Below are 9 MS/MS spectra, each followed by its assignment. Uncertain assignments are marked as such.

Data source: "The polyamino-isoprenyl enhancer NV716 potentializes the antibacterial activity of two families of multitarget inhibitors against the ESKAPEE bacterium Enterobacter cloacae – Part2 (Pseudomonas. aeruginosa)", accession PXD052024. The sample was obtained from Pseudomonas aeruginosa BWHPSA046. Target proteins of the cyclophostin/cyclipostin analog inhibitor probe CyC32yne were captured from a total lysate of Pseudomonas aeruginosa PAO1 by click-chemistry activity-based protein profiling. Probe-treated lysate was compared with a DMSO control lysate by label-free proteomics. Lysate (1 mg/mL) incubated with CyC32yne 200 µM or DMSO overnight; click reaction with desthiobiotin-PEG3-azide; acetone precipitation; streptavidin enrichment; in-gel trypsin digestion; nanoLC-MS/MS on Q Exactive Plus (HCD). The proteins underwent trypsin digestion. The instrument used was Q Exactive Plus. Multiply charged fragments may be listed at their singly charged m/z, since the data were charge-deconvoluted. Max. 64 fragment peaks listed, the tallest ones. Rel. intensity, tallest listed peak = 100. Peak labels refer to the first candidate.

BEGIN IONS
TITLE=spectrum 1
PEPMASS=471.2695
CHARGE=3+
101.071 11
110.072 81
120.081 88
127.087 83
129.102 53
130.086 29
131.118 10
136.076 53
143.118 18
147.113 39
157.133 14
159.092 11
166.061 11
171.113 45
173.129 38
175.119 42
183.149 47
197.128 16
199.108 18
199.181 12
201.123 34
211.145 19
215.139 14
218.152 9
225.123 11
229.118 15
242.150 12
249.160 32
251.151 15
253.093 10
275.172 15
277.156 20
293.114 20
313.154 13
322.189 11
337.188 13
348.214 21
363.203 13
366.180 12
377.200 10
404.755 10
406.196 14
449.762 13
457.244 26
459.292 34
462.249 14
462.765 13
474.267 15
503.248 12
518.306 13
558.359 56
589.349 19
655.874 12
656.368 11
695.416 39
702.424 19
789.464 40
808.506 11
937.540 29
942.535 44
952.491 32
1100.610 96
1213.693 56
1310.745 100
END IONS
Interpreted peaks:
imm. H: 110.07
y1-H2O: 129.10
y1-NH3: 130.09
imm. Y: 136.08
y1: 147.11
a2: 171.11
PL-CO internal: 183.15
b2: 199.11
y2-NH3: 201.12
PL internal: 211.15
y2: 218.15
ALG internal: 242.15
LY-CO internal: 249.16
LH internal: 251.15
y3: 275.17
LY internal: 277.16
YE internal: 293.11
y7(2+): 348.21
y8(2+): 404.76
LYE internal: 406.20
b4-H2O: 457.24
y5: 459.29
PLYE internal: 503.25
y6: 558.36
y12(2+): 655.87
y7: 695.42
y8: 808.51
y9: 937.54
y10: 1100.61
y11: 1213.69
y12: 1310.75
Potential peptides: {"TPLYELHVALGAK": "99%"}

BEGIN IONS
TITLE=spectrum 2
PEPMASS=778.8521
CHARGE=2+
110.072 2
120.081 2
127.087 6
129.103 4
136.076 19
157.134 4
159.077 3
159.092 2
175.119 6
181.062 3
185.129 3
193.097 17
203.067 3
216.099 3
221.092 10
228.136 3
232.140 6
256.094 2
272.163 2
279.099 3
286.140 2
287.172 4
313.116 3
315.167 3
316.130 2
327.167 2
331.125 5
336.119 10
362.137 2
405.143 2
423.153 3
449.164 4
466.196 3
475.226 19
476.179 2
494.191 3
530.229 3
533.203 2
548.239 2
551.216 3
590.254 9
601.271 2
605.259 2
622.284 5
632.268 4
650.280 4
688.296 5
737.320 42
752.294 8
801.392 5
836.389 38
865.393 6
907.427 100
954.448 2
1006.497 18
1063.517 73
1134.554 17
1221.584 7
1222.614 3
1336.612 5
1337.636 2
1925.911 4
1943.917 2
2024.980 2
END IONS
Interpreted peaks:
imm. F: 120.08
imm. Y: 136.08
SA internal: 159.08
y1: 175.12
a2: 193.10
DS internal: 203.07
SAG internal: 216.10
b2: 221.09
AGV internal: 228.14
y2: 232.14
YD internal: 279.10
SAGV internal: 315.17
DSAG internal: 331.13
b3: 336.12
b4-H2O: 405.14
b4: 423.15
a5: 466.20
y4: 475.23
b5-H2O: 476.18
b5: 494.19
b6-H2O: 533.20
y5: 590.25
a7: 622.28
b7-H2O: 632.27
b7: 650.28
y6: 737.32
y7: 836.39
y8: 907.43
y9: 1006.50
y10: 1063.52
y11: 1134.55
y12: 1221.58
y13: 1336.61
Potential peptides: {"GYDSAGVAVFDNEGR": "99%"}

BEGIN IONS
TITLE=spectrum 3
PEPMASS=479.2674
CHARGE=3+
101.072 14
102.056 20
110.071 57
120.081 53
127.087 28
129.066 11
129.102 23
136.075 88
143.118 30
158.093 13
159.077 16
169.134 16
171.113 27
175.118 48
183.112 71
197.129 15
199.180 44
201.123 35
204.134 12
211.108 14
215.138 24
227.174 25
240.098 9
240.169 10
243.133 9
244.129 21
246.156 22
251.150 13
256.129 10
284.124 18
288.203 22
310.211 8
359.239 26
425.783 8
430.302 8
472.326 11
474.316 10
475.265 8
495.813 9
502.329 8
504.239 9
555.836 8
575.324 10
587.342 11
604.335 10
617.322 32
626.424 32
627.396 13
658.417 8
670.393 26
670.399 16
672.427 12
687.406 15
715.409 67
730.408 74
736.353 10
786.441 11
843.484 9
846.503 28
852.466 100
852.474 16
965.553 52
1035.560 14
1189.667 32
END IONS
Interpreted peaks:
imm. Q: 101.07
a1: 102.06
imm. H: 110.07
y1-NH3: 158.09
y1: 175.12
a2: 201.12
b2-H2O: 211.11
y2: 246.16
y3: 359.24
y4: 472.33
y10(2+): 604.34
y6: 715.41
y7: 852.47
y8: 965.55
y10-H2O: 1189.67
Potential peptides: {"EVEILHDQLLAR": "99%"}

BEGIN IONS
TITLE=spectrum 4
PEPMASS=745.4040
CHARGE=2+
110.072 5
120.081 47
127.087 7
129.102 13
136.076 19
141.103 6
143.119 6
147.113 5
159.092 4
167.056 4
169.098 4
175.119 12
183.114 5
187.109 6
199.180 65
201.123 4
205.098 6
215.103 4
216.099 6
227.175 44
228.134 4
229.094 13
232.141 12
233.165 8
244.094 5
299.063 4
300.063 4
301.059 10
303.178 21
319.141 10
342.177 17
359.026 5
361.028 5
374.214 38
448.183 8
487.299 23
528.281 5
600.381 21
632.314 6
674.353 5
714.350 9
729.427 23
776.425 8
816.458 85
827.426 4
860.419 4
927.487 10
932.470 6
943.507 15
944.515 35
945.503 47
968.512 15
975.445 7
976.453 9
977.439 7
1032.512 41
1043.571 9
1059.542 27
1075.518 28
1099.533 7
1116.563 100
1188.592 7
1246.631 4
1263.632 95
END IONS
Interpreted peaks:
imm. F: 120.08
y1: 175.12
a2: 199.18
FG internal: 205.10
NE-CO internal: 216.10
b2: 227.18
y2: 232.14
NE internal: 244.09
y3: 303.18
FGN internal: 319.14
y4: 374.21
FGNE internal: 448.18
y5: 487.30
b5-NH3: 528.28
y6: 600.38
y12(2+): 632.31
b6: 674.35
y7: 729.43
y8: 816.46
y9-H2O: 927.49
y9: 945.50
y10: 1059.54
y11-NH3: 1099.53
y11: 1116.56
y12: 1263.63
Potential peptides: {"LLFGNESELLAAGR": "99%"}

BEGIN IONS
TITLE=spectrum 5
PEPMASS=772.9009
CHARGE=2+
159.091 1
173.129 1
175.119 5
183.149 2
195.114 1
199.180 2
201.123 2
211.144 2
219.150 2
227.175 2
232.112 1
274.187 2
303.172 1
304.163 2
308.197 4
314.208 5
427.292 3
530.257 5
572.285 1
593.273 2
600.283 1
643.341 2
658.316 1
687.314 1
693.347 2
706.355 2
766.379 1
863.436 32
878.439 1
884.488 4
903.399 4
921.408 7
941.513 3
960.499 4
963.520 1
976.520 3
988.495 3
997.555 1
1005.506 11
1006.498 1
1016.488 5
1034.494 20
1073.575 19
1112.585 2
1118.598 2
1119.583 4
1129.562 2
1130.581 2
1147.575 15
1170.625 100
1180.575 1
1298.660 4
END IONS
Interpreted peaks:
y1: 175.12
a2: 219.15
b3: 304.16
y4: 530.26
y5: 643.34
y7: 884.49
y8: 997.56
b10: 1112.59
y11: 1298.66
Potential peptides: {"VFGEDLLQLPEER": "90%"}

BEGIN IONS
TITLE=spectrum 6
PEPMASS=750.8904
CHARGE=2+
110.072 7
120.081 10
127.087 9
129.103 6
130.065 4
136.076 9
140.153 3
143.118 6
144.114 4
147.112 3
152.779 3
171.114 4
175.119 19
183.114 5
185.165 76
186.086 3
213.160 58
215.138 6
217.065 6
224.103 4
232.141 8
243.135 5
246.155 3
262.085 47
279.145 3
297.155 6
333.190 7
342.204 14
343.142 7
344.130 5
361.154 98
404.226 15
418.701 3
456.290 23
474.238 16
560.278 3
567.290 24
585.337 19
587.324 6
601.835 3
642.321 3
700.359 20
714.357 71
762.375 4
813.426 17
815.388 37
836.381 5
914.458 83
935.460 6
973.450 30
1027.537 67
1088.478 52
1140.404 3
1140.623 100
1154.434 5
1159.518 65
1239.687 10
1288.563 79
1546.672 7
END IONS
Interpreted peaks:
y1: 175.12
VL-CO internal: 185.17
VL internal: 213.16
y2: 246.16
b2: 262.09
b3-CH4SO: 297.16
b3-H2O: 343.14
b3-NH3: 344.13
b3: 361.15
y4: 456.29
b4: 474.24
y5: 585.34
b5: 587.32
y6: 700.36
y7: 815.39
y8: 914.46
y9: 1027.54
y10: 1140.62
y11: 1239.69
Potential peptides: {"M[+15.9949]NVLIVDDEPLAR": "99%"}

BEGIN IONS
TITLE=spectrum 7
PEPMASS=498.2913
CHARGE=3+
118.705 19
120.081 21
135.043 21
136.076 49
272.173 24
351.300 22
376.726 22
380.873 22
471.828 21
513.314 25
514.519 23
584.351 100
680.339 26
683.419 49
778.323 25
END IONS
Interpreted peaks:
y2: 272.17
y4: 513.31
y5: 584.35
b8-NH3: 680.34
y6: 683.42
Potential peptides: {"AGNQGIGVIVAQLPR": "90%"}

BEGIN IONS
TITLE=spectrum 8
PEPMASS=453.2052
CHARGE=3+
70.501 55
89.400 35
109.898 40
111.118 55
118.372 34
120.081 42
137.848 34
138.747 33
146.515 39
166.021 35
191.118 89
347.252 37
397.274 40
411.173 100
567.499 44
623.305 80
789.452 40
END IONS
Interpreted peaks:
imm. F: 120.08
b6(2+): 411.17
Potential peptides: {"RDDM[+15.9949]WTTFNR": "60%"}

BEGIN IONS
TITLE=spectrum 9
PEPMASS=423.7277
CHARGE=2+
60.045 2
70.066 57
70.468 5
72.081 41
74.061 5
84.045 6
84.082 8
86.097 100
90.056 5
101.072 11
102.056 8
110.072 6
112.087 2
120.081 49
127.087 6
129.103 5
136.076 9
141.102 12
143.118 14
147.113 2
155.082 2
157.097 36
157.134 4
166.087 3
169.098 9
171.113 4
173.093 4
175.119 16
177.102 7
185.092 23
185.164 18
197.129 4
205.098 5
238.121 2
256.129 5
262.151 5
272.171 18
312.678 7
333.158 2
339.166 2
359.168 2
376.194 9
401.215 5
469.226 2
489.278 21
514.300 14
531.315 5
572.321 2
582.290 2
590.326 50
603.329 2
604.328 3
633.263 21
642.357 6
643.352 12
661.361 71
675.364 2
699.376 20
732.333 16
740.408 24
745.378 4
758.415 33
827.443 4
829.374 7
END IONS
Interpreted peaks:
imm. P: 70.07
imm. E-H2O: 84.05
imm. L/I: 86.10
imm. Q: 101.07
imm. E: 102.06
imm. R-NH3: 112.09
imm. F: 120.08
y1: 175.12
a2: 177.10
b2: 205.10
y2: 272.17
y5-H2O(2+): 312.68
b3: 333.16
y3: 401.22
y4: 514.30
y5: 642.36
y6: 699.38
Potential peptides: {"FGQIEPR": "99%"}